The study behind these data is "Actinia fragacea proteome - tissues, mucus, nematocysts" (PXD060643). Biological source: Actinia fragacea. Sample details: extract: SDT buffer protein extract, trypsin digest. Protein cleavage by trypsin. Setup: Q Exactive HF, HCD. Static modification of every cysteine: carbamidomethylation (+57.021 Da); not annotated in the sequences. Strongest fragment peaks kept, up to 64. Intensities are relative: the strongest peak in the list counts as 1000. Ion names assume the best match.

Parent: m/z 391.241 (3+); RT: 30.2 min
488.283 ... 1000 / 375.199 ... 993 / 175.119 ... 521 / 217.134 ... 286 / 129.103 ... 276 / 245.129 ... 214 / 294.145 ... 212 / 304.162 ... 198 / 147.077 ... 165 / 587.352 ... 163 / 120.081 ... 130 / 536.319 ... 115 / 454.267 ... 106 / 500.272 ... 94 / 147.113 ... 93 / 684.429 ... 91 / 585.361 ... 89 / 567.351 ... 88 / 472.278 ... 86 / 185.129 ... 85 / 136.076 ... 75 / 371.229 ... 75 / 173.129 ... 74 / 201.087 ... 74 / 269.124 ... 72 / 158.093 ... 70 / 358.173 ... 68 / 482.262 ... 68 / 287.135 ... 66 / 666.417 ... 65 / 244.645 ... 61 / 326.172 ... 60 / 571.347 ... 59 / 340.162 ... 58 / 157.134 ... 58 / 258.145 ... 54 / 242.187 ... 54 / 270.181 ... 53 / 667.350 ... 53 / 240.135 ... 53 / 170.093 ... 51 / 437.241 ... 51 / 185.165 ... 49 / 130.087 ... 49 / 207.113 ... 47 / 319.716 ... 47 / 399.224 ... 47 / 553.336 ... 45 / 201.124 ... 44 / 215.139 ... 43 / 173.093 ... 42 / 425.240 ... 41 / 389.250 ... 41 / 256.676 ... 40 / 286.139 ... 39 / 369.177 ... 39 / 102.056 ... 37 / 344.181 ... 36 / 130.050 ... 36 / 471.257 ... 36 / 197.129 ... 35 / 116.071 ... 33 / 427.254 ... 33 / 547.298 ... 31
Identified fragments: y1 +R (175.12) | y2 +E (304.16) | y3 +A (375.20) | y4 +L (488.28) | y4²⁺ (244.65) | y5 +V (587.35) | b2 +IK (242.19) | b3 +E (371.23) | b5 +LT (585.36) | b6 +V (684.43) | y1-NH3 (158.09) | y2-NH3 (287.14) | y3-NH3 (358.17) | y4-NH3 (471.26) | b5-H2O (567.35) | b6-H2O (666.42) | internal LA-CO (157.13) | internal AE-CO (173.09) | internal TV-CO (173.13) | internal LA (185.13) | internal LT-H2O (197.13) | internal AE (201.09) | internal TV (201.12) | internal LT (215.14) | internal KE-H2O (240.14) | internal KE (258.15) | internal ELT-H2O (326.17) | internal ELT (344.18) | internal KELT (472.28) | imm. E (102.06)
Best match: IKELTVLAER (strong, 95%)
Mods: none
Monoisotopic mass: 1170.6972 Da
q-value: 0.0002